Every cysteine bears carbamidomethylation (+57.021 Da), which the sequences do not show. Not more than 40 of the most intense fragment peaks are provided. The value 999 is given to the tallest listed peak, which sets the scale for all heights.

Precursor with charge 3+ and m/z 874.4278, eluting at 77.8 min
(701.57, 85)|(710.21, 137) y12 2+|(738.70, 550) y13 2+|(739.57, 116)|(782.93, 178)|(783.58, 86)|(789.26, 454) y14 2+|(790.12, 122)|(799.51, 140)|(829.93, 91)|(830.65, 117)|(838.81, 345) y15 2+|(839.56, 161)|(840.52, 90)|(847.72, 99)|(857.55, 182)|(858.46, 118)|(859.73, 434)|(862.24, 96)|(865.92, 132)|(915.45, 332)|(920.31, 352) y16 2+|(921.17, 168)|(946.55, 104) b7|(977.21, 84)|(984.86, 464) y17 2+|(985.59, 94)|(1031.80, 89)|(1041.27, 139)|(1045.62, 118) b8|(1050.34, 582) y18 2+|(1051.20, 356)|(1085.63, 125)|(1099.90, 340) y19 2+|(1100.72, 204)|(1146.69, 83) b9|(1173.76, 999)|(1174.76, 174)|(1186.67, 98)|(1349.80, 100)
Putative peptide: LYFVMEYVTGGDLM(ox)YHIQQLGK
Chance of being right: 0.90
Runners-up: -
Modifications: oxidation on M14; Backbone bonds with an ion: 8 of 21; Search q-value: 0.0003; Protein: Protein kinase C gamma type (Prkcg, P63318); Protein's organism: Mus musculus; Observed mass: 2620.262 Da

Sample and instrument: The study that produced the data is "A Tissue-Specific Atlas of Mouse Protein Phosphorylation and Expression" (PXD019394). Source organism: Mus musculus. Experimental condition: run type: fraction series; material: brain; extract: whole proteome, in-gel tryptic digest; fraction: 6. The protease used was trypsin. Data were collected with CID fragmentation on LTQ Orbitrap. MS2 resolution: low (0.5 m/z tolerance).